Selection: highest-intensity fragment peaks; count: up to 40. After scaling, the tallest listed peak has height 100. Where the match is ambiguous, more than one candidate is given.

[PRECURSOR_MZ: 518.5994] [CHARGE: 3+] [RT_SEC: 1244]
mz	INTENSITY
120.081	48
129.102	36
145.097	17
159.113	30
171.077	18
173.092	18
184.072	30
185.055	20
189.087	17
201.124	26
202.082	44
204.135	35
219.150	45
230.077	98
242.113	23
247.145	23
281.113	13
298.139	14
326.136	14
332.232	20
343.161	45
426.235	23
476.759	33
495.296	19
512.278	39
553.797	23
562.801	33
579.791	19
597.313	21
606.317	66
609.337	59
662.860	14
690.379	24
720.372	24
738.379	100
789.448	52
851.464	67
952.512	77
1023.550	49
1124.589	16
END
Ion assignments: 738.38 y6; 230.08 b2; 952.51 y8; 851.46 y7; 606.32 y11^2; 609.34 y5; 1023.55 y9; 343.16 b3; 202.08 a2; 512.28 y9^2; 129.10 y1-H2O; 204.14 y2; 476.76 y8^2; 562.80 y10^2; 201.12 internal LS; 720.37 y13^2; 426.24 y7^2; 553.80 y10-H2O^2; 597.31 y11-H2O^2; 332.23 y3; 495.30 y4; 173.09 internal TA; 171.08 internal ST-H2O; 145.10 internal TA-CO; 189.09 internal ST; 1124.59 y10; 662.86 y12^2; 326.14 b3-NH3
Putative peptide: NDLSTATLENYKGK
Probability correct: 0.99
Modified residues: none
Mass error: +2.0 ppm
Explained intensity: 75%
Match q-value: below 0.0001
Species: Cellulophaga lytica

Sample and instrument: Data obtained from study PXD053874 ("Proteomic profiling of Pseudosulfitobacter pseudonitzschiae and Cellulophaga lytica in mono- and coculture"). Species listed for the study: Cellulophaga lytica and Pseudosulfitobacter pseudonitzschiae. Conditions of this sample: material: cells from agar colonies; medium: RMAR agar (1.2% agar). Protein digestion was performed with trypsin. The measurements used Orbitrap Exploris 480 as the mass spectrometer and HCD for fragmentation.